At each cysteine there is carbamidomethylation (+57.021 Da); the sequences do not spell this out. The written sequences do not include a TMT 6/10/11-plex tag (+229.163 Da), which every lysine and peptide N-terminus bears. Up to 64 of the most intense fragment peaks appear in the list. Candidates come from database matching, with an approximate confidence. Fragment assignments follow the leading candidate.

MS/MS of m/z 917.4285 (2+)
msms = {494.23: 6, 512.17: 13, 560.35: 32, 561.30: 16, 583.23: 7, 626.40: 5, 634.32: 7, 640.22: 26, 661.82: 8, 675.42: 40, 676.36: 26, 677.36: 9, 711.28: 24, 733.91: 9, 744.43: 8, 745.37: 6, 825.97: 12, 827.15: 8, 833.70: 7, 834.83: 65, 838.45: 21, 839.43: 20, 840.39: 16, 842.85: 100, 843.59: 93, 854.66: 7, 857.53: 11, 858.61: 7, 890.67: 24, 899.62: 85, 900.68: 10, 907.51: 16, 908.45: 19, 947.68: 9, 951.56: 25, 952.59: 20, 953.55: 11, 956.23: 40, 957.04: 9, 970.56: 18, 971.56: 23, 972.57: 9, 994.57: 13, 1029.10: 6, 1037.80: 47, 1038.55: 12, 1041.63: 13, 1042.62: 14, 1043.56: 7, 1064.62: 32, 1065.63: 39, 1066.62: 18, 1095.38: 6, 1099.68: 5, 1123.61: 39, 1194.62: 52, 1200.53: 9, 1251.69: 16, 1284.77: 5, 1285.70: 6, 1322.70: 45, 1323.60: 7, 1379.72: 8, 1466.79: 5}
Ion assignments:
1194.62: b(9)
1322.70: b(11)
1123.61: b(8)
640.22: y(7)
711.28: y(8)
908.45: parent-H2O²⁺
907.51: b(6)
840.39: y(9)
1251.69: b(10)
994.57: b(7)
512.17: y(5)
1200.53: y(12)
1379.72: b(12)
1323.60: b(11) 13C
583.23: y(6)
634.32: b(4)
494.23: y(5)-H2O
1466.79: b(13)
Leading candidate: LGSFCLSEAGAGSDSF
Confidence in the match: 0.99
Theoretical neutral mass: 1832.8454 Da | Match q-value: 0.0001 | Source protein: Short/branched chain specific acyl-CoA dehydrogenase, mitochondrial (Acadsb, P70584) | Location: 171-186 | Measured neutral mass: 1832.842 Da | Peptide ends: one end was not made by the enzyme | Order taken from the database: L1-F4, C5-L6, D14-F16

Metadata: In terms of species, the sample is from Rattus norvegicus. Experimental condition: strain: Han Wistar (RjHan:WI); time: 12 weeks on diet; diet: CDAA and CSAA animals mixed in one TMT plex. Proteolysis: trypsin. Data were collected with CID fragmentation on Orbitrap Fusion Lumos. Low-resolution MS/MS; allow 0.5 m/z on fragment masses.